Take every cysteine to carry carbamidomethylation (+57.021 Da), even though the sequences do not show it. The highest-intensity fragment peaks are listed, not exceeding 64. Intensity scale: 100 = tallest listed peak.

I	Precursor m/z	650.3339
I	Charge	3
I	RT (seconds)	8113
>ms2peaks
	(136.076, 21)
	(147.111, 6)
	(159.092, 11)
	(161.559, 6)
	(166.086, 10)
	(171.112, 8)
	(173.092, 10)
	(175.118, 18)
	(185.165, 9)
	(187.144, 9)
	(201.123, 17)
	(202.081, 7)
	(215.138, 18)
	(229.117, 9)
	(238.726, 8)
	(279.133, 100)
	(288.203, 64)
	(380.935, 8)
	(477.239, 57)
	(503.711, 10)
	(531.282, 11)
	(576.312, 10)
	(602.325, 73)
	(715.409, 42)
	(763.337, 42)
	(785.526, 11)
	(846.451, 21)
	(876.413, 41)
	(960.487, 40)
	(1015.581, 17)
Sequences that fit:
1) KNNYQDIINMIAQDIR: confident
Modified residues: none
Error: -1.9 ppm
Intensity explained: 56%
Bonds covered: 9 of 15
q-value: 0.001
From protein: Ras GTPase-activating-like protein IQGAP1,Ras GTPase-activating-like protein IQGAP3,Ras GTPase-activating-like protein IQGAP2 (MEDL_30399, A0A8S3S8P5)
Species: Mytilus edulis
Precursor neutral mass: 1947.980 Da
Fragment ions:
ion	m/z
immonium Y	136.076
y1	175.118
DI-CO internal	201.123
DI internal	229.117
y2	288.203
y4	531.282
y5	602.325
y6	715.409
b6	763.337
y7	846.451
b7	876.413
y8	960.487

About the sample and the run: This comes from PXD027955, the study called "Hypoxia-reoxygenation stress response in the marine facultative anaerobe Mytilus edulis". The sample comes from Mytilus edulis. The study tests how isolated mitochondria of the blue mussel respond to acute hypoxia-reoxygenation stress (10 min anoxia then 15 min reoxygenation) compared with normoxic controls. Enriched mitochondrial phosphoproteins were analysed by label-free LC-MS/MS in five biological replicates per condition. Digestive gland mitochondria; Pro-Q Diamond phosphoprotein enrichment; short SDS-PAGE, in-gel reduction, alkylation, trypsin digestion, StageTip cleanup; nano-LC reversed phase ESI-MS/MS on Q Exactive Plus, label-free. Experimental condition: material: digestive gland mitochondria; extract: phosphoprotein enrichment; treatment: hypoxia-reoxygenation (10 min anoxia, 15 min reoxygenation). The digestion used trypsin.